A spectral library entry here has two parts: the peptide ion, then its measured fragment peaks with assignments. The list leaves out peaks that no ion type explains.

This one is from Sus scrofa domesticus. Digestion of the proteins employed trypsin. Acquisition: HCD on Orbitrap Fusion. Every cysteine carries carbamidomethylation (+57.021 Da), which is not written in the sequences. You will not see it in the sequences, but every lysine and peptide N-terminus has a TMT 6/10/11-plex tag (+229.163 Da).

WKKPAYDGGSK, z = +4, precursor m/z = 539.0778
<peaks>
* m=230.1697 h=100 "intact tag"
* m=376.2753 h=24 "y1"
* m=463.3070 h=9 "y2"
* m=520.3304 h=8 "y3"
* m=526.3195 h=32 "b7+++"
* m=526.6542 h=37 "b7+++ isotope"
* m=534.8239 h=9 "precursor-NH3++++"
* m=564.3362 h=8 "b9+++"
* m=565.8851 h=10 "b3++"
* m=577.3494 h=54 "y4"
* m=692.3749 h=13 "y5"
* m=788.9767 h=9 "b7++"
* m=855.4394 h=8 "y6"
* m=1023.5300 h=16 "y8"
</peaks>
Confidence: 99%

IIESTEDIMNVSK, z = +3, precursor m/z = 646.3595
<peaks>
* m=102.0548 h=20 "immonium E"
* m=230.1698 h=98 "intact tag"
* m=315.2589 h=10 "a1"
* m=343.2542 h=29 "b1"
* m=376.2755 h=100 "y1"
* m=456.3385 h=24 "b2"
* m=463.3075 h=93 "y2"
* m=562.3756 h=17 "y3"
* m=585.3801 h=26 "b3"
* m=659.3921 h=9 "y4-NH3"
* m=672.4105 h=13 "b4"
* m=676.4182 h=26 "y4"
* m=755.4503 h=10 "b5-H2O"
* m=773.4584 h=14 "b5"
* m=807.4610 h=11 "y5"
* m=902.5014 h=10 "b6"
* m=1017.5291 h=96 "b7"
</peaks>
Confidence: 99%

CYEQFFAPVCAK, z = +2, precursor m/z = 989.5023
<peaks>
* m=120.0807 h=6 "immonium F"
* m=169.1332 h=3 "internal PV-CO"
* m=197.1281 h=4 "internal PV"
* m=230.1698 h=100 "intact tag"
* m=357.1590 h=4 "internal PVC"
* m=362.2057 h=14 "a1"
* m=376.2755 h=27 "y1"
* m=390.2007 h=35 "b1"
* m=447.3124 h=15 "y2"
* m=525.2704 h=12 "a2"
* m=553.2637 h=14 "b2"
* m=607.3441 h=27 "y3"
* m=654.3116 h=11 "a3"
* m=682.3065 h=33 "b3"
* m=706.4150 h=4 "y4"
* m=782.3712 h=13 "a4"
* m=803.4644 h=68 "y5"
* m=810.3648 h=36 "b4"
* m=874.5018 h=27 "y6"
* m=929.4404 h=11 "a5"
* m=957.4334 h=32 "b5"
* m=1021.5698 h=11 "y7"
* m=1076.5110 h=5 "a6"
* m=1104.5029 h=23 "b6"
* m=1147.5480 h=3 "a7"
* m=1168.6416 h=4 "y8"
* m=1169.6395 h=5 "y8 isotope"
* m=1175.5377 h=20 "b7"
</peaks>
Confidence: 99%